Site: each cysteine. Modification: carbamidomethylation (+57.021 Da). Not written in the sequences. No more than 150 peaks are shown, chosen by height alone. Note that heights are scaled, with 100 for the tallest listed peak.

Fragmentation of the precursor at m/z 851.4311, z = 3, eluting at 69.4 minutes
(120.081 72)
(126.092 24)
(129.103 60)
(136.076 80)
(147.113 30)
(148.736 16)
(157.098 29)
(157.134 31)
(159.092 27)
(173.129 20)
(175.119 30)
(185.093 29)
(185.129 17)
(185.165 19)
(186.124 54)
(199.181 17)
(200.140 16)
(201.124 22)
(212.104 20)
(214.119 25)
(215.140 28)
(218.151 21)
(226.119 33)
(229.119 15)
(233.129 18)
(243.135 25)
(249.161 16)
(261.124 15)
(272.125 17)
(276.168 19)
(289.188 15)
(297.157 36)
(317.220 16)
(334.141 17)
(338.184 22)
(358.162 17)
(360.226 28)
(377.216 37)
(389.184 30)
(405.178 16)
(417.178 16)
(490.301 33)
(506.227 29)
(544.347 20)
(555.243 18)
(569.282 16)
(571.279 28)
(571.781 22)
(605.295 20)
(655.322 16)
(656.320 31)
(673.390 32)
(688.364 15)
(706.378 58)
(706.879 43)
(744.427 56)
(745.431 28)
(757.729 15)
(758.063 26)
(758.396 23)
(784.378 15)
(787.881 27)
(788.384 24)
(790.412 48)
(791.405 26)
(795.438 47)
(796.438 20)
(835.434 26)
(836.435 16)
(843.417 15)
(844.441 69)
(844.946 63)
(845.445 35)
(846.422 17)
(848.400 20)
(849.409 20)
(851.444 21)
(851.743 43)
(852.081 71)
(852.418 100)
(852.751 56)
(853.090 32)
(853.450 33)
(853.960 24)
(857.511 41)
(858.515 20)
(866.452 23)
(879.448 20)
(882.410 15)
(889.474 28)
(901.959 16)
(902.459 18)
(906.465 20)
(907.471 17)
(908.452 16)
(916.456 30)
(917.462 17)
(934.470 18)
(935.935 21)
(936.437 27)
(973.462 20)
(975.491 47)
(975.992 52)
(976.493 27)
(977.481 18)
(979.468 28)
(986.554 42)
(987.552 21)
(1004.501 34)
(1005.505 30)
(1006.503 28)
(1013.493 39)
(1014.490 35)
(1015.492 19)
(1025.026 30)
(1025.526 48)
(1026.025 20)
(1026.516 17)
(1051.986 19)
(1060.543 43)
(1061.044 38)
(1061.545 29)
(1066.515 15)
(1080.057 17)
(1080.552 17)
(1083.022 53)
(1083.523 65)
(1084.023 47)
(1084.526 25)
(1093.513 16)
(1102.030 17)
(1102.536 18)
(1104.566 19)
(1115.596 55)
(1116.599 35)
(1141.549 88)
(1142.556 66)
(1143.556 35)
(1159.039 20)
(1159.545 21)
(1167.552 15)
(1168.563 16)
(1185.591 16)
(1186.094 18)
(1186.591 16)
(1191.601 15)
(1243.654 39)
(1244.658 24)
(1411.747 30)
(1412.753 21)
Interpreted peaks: y1 (147.11), y2 (218.15), y3 (289.19), y4 (360.23), y6 (544.35), y7 (673.39), y8 (744.43), y9 (857.51), y10 (986.55), y11 (1115.60), y12 (1243.65), y14 (1411.75), y14^2+ (706.38), b2 (157.10), b3 (214.12), b6 (569.28), b7 (656.32), b9 (866.45), b10 (1013.49), b11 (1141.55), b11^2+ (571.28), b13^2+ (655.32), b16^2+ (848.40), y2-H2O (200.14), y2-NH3 (201.12), a2 (129.10), a3 (186.12), int AEA (272.13), int QPA (297.16), int LM(+15.99)Q (389.18), int PAQEE (555.24), F immonium (120.08), b11^2+ isotope (571.78), y14^2+ isotope (706.88), y8 isotope (745.43), y9 isotope (858.52), y10 isotope (987.55), b10 isotope (1014.49), b10 2nd isotope (1015.49), y11 isotope (1116.60), b11 isotope (1142.56), b11 2nd isotope (1143.56), y12 isotope (1244.66), y14 isotope (1412.75)
Hits:
  VGGAFHSPLM(+15.99)QPAQEELAEAIAAAK: 99%
Intensity explained: 34%; Backbone bonds with an ion: 18 of 24; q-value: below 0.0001; Residues the ladder does not order: V1-G2, A4-H6, P8-L9, P12-A13, A20-I21

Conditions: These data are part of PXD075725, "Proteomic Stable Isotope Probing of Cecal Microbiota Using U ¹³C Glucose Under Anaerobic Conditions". Sample details: organism: mouse cecal microbiota; treatment: 100% U-13C glucose labelling; medium: deoxygenated M9 medium with 0.3 g/L sodium thioglycolate; setting: anaerobic incubation. Digest: trypsin. Mass spectrometer: Orbitrap Fusion Lumos. Fragmentation method: HCD.